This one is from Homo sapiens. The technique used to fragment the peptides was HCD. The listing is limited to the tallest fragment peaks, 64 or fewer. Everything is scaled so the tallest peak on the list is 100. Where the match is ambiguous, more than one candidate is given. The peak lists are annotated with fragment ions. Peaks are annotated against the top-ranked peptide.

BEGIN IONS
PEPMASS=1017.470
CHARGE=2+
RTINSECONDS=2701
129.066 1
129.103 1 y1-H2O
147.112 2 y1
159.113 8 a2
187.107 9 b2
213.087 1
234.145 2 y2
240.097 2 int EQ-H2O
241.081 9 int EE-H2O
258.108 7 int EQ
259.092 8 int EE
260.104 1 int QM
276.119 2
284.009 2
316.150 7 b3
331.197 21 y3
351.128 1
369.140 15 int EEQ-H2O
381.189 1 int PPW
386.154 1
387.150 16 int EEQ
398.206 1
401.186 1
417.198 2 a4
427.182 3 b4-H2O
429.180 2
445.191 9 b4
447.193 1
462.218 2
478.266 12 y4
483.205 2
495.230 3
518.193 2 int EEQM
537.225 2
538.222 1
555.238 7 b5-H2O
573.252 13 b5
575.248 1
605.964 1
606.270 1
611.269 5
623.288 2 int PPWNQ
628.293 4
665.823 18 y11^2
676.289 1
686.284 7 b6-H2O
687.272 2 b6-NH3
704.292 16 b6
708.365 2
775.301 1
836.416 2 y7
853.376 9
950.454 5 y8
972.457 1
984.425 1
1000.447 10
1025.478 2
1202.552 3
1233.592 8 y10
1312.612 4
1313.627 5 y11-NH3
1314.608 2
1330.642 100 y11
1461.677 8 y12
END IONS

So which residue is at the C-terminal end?
Lysine, i.e. K.

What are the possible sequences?
  SVEEQMPPWNQTEFPSK [confident]

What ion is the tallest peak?
Peak m/z 1330.642 -> y11: the last 11 residues (PPWNQTEFPSK), charge 1+.